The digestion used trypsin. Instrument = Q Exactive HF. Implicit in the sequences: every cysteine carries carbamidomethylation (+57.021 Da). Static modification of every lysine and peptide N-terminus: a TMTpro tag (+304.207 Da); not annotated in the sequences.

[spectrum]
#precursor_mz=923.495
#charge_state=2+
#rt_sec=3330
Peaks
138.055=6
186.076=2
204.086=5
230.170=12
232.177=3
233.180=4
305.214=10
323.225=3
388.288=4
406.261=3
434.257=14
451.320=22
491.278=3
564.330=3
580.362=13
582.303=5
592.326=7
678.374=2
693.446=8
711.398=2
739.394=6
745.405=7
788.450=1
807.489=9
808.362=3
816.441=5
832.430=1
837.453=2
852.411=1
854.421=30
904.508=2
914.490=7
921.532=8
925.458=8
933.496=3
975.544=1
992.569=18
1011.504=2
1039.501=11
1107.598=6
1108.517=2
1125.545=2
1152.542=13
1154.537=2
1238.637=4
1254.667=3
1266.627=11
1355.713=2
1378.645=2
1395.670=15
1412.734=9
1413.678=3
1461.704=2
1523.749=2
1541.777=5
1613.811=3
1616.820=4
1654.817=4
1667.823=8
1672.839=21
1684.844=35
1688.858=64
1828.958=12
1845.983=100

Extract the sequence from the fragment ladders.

The neutral mass is 1844.975 Da for the 2+ precursor at m/z 923.495.

The y ladder begins at 19.018 (water plus a proton) and is read from the C-terminus:
y1 451.320: +432.302 = K(+304.21)
y2 580.362: +129.042 = E
y3 693.446: +113.084 = L/I
y4 807.489: +114.043 = N
y5 921.532: +114.043 = N
y6 992.569: +71.037 = A
y7 1107.598: +115.029 = D
y8 1254.667: +147.069 = F
y9 1355.713: +101.046 = T
y10 1412.734: +57.021 = G
MH+ exceeds the last y ion by 433.25, corresponding to E with the terminal +304.21

b series, N-terminal residue first, counted from a proton (1.007):
b1 434.257: +433.250 = E with the terminal +304.21
b2 491.278: +57.021 = G
b3 592.326: +101.048 = T
b4 739.394: +147.068 = F
b5 854.421: +115.027 = D
b6 925.458: +71.037 = A
b7 1039.501: +114.043 = N
b9 1266.627: +227.126 = a gap that could be A + R, or L/I + N, or Q + V
b10 1395.670: +129.043 = E
From: last b ion; to: whole peptide (MH+ - H2O); difference: 432.30 = K(+304.21)

Calculated mass 1844.977 Da; matched peptide EGTFDANNLEK. The mass differences alone cannot distinguish L from I.

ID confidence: 99%
Peak annotations: whole tag = 305.214, a1 = 406.261, b1 = 434.257, y1 = 451.320, b2 = 491.278, a3 = 564.330, y2 = 580.362, b3 = 592.326, y3 = 693.446, a4 = 711.398, b4 = 739.394, y4 = 807.489, b5 = 854.421, y5-NH3 = 904.508, parent-H2O^2+ = 914.490, y5 = 921.532, b6 = 925.458, y6-NH3 = 975.544, y6 = 992.569, a7 = 1011.504, b7 = 1039.501, y7 = 1107.598, a9 = 1238.637, y8 = 1254.667, b9 = 1266.627, y9 = 1355.713, b10-NH3 = 1378.645, b10 = 1395.670, y10 = 1412.734, parent = 1845.983